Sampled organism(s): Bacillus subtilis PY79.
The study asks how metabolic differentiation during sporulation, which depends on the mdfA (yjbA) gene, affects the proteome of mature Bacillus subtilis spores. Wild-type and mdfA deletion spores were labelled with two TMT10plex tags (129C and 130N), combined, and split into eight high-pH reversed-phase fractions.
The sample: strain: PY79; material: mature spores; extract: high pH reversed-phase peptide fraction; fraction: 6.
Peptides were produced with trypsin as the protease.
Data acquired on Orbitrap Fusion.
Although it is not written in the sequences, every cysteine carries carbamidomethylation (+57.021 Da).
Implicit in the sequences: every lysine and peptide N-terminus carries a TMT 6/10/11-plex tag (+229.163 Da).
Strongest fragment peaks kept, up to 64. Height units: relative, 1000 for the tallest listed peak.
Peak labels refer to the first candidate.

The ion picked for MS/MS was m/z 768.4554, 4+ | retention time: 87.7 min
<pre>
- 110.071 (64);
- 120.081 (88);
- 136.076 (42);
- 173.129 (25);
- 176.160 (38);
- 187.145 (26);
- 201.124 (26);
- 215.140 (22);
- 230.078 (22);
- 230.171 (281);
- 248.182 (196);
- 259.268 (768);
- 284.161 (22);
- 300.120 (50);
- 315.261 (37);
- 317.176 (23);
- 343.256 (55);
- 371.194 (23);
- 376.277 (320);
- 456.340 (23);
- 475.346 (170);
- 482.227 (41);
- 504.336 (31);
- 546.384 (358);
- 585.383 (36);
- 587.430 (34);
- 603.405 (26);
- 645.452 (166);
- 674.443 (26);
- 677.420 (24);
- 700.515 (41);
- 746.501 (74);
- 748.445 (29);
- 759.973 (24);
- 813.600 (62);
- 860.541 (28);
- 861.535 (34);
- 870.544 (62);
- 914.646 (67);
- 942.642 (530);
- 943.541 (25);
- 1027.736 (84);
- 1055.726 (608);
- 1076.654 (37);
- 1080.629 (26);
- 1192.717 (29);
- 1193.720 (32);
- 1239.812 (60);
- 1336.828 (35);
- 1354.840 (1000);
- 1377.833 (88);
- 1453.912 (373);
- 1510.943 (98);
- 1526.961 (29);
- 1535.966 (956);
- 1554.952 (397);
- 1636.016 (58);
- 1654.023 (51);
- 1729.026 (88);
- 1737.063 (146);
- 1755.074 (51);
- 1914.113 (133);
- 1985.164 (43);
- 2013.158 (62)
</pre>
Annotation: 1354.840: b(8), 1055.726: b(5), 942.642: b(4), 1554.952: b(10), 1453.912: b(9), 546.384: y(3), 376.277: y(1), 230.171: tag ion, 475.346: y(2), 645.452: y(4), 1737.063: b(12)-18, 1027.736: a(5), 746.501: y(5), 914.646: a(4), 813.600: b(3), 1239.812: b(7), 1636.016: b(11)-18, 1755.074: b(12), 1654.023: b(11), 300.120: int(PSD), 700.515: b(2), 1336.828: b(8)-18, 587.430: b(1), 1526.961: a(10), 860.541: y(6), 187.145: int(TL-28), 201.124: int(VT), 173.129: int(VT-28), 230.078: int(ND), 215.140: int(TL)
Peptide: KLLEIPSDVTVTLNDNNTVAVK
Probability: 99%
Cleavages seen: 17 of 21
Species: Bacillus subtilis
Order not fixed by the main ion series: P6-S7, L13-N16